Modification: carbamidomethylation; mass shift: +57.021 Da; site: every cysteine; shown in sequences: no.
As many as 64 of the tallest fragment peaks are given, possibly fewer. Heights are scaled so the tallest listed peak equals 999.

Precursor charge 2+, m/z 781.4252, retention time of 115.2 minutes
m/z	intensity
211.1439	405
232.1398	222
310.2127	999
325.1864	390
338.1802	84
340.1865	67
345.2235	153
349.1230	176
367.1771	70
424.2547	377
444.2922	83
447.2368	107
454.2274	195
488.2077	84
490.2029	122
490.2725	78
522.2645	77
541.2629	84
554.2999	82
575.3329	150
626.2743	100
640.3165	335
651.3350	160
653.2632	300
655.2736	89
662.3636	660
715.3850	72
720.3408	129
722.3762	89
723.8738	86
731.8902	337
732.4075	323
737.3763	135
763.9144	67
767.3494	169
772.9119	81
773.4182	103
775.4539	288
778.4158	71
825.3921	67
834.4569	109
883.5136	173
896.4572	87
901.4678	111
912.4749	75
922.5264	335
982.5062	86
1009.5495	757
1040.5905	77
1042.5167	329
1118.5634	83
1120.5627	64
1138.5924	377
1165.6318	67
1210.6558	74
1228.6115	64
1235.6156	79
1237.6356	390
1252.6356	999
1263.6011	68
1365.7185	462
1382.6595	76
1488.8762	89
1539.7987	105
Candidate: VPINESFISMVIGR
Est. probability: 0.99
Next best: none
Modifications: none; Formula: C70H116N18O20S; Monoisotopic mass: 1560.8334 Da; Error: +1.6 ppm; Backbone bonds with an ion: 12 of 13; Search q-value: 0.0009; From protein: WASH complex subunit 5 (WASHC5, Q12768); Location: 215-228; Protein's organism: Homo sapiens; Neutral mass: 1560.836 Da; Residues whose order the peaks leave open: G13-R14
Labelled peaks: 232.1398 -> y(2), 345.2235 -> y(3), 444.2922 -> y(4), 575.3329 -> y(5), 662.3636 -> y(6), 775.4539 -> y(7), 922.5264 -> y(8), 1009.5495 -> y(9), 1138.5924 -> y(10), 1252.6356 -> y(11), 1365.7185 -> y(12), 731.8902 -> y(13)++, 310.2127 -> b(3), 424.2547 -> b(4), 1118.5634 -> b(10), 1235.6156 -> y(11)-NH3, 772.9119 -> precursor-NH3++, 211.1439 -> internal PI, 325.1864 -> internal PIN, 454.2274 -> internal PINE, 541.2629 -> internal PINES, 773.4182 -> precursor-NH3++ M+1

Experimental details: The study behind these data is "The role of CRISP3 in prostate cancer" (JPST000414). The sample was taken from Homo sapiens. Sample conditions: strain: PC3; material: cells; time: 4 hours; extract: whole cell protein. For digestion, trypsin was used. Run on Q Exactive Plus.